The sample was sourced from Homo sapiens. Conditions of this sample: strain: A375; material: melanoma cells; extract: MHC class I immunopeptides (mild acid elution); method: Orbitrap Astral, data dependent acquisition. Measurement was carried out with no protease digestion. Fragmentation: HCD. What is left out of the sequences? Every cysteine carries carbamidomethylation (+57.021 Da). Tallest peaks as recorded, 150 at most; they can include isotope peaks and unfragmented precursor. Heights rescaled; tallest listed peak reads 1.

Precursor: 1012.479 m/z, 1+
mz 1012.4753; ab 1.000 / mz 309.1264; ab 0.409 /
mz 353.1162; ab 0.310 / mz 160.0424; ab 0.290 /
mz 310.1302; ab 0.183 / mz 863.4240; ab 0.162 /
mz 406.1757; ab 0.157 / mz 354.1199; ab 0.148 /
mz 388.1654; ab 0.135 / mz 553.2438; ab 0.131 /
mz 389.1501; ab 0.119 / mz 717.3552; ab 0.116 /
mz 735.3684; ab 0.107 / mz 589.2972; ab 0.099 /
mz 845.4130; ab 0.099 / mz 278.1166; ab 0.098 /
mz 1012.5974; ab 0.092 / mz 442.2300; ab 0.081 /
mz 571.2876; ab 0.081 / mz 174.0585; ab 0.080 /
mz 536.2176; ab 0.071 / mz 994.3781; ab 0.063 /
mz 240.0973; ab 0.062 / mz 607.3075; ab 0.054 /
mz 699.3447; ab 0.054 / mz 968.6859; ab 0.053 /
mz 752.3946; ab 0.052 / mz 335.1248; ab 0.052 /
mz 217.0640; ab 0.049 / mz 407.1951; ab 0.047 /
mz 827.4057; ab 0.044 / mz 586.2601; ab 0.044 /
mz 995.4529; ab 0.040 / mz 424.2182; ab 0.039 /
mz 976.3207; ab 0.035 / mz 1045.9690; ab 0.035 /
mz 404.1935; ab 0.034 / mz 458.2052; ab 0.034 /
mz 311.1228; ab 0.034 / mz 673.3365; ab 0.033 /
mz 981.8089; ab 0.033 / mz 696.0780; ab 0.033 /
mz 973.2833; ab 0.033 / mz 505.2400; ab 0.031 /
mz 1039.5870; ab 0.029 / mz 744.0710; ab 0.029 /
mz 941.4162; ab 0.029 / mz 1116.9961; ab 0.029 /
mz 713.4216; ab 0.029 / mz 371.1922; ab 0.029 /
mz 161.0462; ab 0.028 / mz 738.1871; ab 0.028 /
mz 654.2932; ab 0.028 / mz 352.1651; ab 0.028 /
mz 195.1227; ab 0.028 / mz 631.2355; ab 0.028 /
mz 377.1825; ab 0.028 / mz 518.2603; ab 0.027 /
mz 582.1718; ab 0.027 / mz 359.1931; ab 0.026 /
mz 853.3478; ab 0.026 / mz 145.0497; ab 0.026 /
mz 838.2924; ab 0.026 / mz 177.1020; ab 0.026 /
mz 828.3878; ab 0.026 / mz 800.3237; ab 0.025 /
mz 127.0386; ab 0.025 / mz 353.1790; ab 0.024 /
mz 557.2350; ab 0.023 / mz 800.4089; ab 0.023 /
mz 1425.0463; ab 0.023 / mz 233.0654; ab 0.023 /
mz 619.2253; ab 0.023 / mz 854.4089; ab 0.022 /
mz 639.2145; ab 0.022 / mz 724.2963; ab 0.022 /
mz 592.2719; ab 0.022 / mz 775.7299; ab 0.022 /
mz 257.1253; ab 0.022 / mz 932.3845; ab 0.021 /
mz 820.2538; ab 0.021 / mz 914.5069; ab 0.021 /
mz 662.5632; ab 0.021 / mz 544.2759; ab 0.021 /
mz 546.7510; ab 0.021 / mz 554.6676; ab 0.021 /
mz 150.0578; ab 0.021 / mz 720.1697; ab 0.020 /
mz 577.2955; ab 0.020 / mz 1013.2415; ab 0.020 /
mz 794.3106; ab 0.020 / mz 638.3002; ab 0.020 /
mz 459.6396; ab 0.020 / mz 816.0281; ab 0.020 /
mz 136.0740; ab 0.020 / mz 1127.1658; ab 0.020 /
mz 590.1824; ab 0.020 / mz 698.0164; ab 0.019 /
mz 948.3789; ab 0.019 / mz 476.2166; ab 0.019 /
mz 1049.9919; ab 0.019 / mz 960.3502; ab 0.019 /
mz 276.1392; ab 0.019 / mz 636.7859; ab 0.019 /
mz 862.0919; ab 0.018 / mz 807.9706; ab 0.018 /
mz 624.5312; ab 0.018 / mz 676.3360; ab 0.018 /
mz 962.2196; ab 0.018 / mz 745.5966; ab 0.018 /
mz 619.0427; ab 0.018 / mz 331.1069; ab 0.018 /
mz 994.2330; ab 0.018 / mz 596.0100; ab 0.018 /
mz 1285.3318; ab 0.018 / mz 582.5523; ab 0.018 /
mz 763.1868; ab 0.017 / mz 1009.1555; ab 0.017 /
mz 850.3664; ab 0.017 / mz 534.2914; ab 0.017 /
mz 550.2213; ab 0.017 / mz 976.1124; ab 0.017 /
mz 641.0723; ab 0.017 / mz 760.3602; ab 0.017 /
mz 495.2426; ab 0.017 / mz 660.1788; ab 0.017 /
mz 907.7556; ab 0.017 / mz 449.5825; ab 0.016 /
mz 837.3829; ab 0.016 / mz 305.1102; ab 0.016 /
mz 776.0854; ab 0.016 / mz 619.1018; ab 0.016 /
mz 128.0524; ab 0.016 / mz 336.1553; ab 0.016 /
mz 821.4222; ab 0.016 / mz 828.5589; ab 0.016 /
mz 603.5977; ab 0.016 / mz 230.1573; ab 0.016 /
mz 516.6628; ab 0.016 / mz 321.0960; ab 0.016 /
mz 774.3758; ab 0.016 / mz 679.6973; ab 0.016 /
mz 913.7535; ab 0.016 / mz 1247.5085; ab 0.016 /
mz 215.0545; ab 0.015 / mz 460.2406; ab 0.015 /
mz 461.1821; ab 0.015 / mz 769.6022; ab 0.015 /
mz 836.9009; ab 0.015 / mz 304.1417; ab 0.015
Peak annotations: y1 = 150.0578 | y2 = 278.1166 | y3 = 406.1757 | y4 = 553.2438 | y5 = 654.2932 | y7 = 854.4089 | b4 = 359.1931 | b5 = 460.2406 | b6 = 607.3075 | b7 = 735.3684 | b8 = 863.4240 | y3-H2O = 388.1654 | y4-NH3 = 536.2176 | y6-NH3 = 724.2963 | y7-NH3 = 837.3829 | b5-H2O = 442.2300 | b6-H2O = 589.2972 | b7-H2O = 717.3552 | b8-H2O = 845.4130 | parent-NH3 = 995.4529 | parent = 1012.4753 | int STF = 336.1553 | int TFQ = 377.1825 | int FQQ = 404.1935 | int TFQQ = 505.2400
Proposed sequence: ASLSTFQQM
Estimated probability: 99%
Modifications: none
Molecular formula: C43H69N11O15S
Intensity explained: 37%
Cleavages seen: 6 of 8
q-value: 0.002
Precursor neutral mass: 1011.472 Da